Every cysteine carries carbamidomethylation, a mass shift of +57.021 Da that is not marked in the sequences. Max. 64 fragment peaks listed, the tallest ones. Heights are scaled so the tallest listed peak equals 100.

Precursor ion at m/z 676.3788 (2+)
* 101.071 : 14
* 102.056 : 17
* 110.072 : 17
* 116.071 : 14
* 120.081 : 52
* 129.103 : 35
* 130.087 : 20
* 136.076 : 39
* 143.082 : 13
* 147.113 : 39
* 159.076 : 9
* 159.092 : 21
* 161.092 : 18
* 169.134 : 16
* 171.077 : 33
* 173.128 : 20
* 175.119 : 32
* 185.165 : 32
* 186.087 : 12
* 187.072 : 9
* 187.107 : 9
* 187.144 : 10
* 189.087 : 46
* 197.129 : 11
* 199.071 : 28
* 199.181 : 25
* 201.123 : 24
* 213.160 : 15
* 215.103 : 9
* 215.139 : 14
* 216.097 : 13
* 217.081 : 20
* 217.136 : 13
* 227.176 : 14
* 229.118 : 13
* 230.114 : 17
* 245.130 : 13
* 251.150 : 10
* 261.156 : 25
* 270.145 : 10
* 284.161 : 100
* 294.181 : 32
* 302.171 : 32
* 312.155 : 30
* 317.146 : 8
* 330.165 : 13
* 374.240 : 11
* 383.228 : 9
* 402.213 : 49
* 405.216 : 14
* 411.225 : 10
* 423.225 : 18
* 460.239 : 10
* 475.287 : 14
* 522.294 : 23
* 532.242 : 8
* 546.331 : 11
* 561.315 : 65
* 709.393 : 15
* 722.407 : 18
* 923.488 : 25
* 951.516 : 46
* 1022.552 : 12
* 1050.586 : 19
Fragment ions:
147.11 → y1+
294.18 → y2+
423.23 → y3+
522.29 → y4+
722.41 → y6+
951.52 → y8+
1050.59 → y9+
189.09 → b2+
302.17 → b3+
129.10 → y1-H2O+
130.09 → y1-NH3+
405.22 → y3-H2O+
171.08 → b2-H2O+
284.16 → b3-H2O+
383.23 → b4-H2O+
161.09 → a2+
317.15 → TQS internal
101.07 → immonium Q
102.06 → immonium E
120.08 → immonium F
Call: STLVTQSIVEFK (high, 99%)
Mods: none; Theoretical neutral mass: 1350.7395 Da; Share of listed intensity explained: 43%; Neutral mass: 1350.743 Da; Order not shown by the fragments: S1-T2, T5-Q6, S7-I8
Likely co-fragmented peptide: ESIVDVYATINK/2 at m/z 676.36, with b2+ 217.08, y2+ 261.16, b3+ 330.17, y3+ 374.24, y4+ 475.29, y6+ 709.39, y8+ 923.49, y9+ 1022.55

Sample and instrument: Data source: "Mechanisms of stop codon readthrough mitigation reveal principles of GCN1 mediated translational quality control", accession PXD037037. Species listed for the study: Caenorhabditis elegans and Homo sapiens. Proteins were cut into peptides with trypsin. MS/MS on Q Exactive HF, fragmentation by HCD.